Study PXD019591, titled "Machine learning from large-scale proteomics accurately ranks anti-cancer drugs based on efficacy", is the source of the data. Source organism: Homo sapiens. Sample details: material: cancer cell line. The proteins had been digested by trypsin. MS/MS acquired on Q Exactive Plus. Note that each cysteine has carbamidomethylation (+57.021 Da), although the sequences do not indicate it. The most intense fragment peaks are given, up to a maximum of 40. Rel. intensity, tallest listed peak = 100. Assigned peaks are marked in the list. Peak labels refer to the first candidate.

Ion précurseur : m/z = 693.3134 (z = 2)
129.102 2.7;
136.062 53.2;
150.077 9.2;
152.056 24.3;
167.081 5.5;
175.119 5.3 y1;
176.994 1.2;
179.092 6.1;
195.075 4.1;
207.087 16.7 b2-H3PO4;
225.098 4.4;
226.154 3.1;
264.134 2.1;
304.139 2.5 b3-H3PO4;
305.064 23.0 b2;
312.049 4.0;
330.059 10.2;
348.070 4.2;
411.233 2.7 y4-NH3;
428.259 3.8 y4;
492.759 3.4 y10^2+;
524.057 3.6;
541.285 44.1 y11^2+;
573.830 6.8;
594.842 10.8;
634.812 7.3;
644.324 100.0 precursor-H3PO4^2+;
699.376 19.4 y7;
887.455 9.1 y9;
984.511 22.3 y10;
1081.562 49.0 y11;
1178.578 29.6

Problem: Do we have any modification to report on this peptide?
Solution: The answer is yes: phosphorylation on S2.

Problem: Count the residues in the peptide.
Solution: 13 residues long.

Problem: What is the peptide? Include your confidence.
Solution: HS[Phospho]PPSTPSSPGVR - confident, 99%

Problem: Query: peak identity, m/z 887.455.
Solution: That peak, m/z 887.455, is y9: the last 9 residues (STPSSPGVR), charge 1+.

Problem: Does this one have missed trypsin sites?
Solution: The peptide contains none.

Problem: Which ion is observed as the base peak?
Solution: m/z 644.324 is labelled precursor-H3PO4^2+, which refers to the whole peptide after loss of phosphoric acid.

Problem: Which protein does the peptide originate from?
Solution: CapZ-interacting protein (RCSD1, Q6JBY9), residues 119 to 131.